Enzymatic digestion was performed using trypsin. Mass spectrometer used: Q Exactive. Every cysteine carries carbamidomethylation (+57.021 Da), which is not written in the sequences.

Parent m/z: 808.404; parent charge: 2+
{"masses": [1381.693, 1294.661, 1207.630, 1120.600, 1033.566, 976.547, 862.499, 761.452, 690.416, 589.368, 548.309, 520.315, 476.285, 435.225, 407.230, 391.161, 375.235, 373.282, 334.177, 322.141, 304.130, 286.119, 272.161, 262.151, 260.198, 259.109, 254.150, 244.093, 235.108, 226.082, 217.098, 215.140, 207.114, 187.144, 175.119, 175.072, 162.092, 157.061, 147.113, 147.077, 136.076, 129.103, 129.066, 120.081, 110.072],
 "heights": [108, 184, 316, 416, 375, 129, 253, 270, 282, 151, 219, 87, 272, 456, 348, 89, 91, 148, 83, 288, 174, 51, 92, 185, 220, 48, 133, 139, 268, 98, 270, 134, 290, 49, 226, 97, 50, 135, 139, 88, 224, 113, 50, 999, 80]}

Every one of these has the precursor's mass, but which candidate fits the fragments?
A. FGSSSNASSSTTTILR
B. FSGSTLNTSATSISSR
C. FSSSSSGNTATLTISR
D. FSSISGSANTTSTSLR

Select C (FSSSSSGNTATLTISR).

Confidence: 0.99
Annotated peaks: 120.081 [immonium F]; 147.077 [int. SS-CO]; 157.061 [int. SS-H2O]; 175.072 [int. SS]; 175.119 [y1]; 187.144 [int. TL-CO]; 207.114 [a2]; 215.140 [int. TL]; 217.098 [b2-H2O]; 235.108 [b2]; 262.151 [y2]; 304.130 [b3-H2O]; 322.141 [b3]; 375.235 [y3]; 391.161 [b4-H2O]; 476.285 [y4]; 589.368 [y5]; 690.416 [y6]; 761.452 [y7]; 862.499 [y8]; 976.547 [y9]; 1033.566 [y10]; 1120.600 [y11]; 1207.630 [y12]; 1294.661 [y13]; 1381.693 [y14]